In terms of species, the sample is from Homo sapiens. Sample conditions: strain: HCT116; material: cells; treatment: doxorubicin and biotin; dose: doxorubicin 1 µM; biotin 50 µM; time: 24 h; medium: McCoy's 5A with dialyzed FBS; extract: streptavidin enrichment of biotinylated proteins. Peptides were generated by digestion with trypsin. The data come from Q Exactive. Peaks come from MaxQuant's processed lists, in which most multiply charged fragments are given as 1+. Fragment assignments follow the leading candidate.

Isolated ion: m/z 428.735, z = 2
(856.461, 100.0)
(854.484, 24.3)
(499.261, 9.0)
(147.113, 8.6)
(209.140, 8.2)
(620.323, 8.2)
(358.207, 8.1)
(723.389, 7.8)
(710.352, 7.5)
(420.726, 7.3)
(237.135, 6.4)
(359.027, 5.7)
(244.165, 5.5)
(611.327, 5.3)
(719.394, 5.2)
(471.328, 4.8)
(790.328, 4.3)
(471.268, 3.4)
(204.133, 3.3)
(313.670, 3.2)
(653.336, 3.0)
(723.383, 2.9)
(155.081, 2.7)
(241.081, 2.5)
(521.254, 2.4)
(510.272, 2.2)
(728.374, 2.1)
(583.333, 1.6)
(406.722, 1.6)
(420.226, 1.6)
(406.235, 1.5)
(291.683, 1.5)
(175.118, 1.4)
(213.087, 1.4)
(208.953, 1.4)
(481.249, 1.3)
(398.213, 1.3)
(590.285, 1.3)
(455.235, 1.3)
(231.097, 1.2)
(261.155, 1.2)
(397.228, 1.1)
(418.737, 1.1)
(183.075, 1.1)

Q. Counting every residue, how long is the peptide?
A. Peptide length = 9 residues.

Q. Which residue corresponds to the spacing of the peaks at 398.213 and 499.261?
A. The interval measures 101.048 and matches threonine (T), residue mass 101.048.

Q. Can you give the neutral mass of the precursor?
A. 855.455 Da; that is (m/z − 1.00728) times 2.

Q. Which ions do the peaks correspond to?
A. 147.11 [y1 +K] | 204.13 [y2 +G] | 261.16 [y3 +G] | 358.21 [y4 +P] | 398.21 [b4] | 499.26 [b5 +T] | 653.34 [b7 +PG] | 710.35 [b8 +G] | 481.25 [b5-H2O] | 471.27 [a5] | 420.23 [prec-NH3++] | 856.46 [prec]

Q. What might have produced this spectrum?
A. RGPSTPGGK
Chance of being right: 99%

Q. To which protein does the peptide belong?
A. AT-rich interactive domain-containing protein 2 (ARID2, Q68CP9), residues 1068 to 1076.

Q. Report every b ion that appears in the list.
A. b4, b5, b7 and b8.